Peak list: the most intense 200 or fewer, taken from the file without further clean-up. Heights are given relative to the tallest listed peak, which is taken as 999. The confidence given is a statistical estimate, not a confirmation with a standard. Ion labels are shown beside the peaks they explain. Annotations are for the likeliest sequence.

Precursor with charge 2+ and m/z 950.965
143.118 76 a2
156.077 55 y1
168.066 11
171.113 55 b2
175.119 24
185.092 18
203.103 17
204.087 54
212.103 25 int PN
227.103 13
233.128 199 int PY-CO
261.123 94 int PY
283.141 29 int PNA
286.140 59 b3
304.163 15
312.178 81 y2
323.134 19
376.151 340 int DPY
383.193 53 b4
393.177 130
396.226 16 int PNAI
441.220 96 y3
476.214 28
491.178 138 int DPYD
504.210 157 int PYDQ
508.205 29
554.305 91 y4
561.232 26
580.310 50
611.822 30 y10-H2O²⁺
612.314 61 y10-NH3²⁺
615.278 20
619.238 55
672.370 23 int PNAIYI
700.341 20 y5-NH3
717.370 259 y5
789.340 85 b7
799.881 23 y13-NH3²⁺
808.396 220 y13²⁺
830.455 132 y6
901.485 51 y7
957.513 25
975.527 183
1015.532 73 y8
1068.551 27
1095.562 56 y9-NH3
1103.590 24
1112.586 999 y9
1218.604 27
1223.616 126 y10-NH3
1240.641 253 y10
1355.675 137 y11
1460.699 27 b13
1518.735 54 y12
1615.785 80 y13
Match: GIDPYDQPNAIYIERH
Certainty: near certain
Mods: none
Formula: C85H125N23O27
Matched intensity: 84%
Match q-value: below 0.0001
Protein: Sortilin-related receptor (Sorl1, O88307)
Protein positions: 254-269
Taxon: Mus musculus
Measured neutral mass: 1899.915 Da
Order not fixed by the main ion series: G1-I2

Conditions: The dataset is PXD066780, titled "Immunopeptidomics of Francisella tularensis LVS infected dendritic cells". Proteolytic digestion was not part of the sample preparation. Measured on Q Exactive.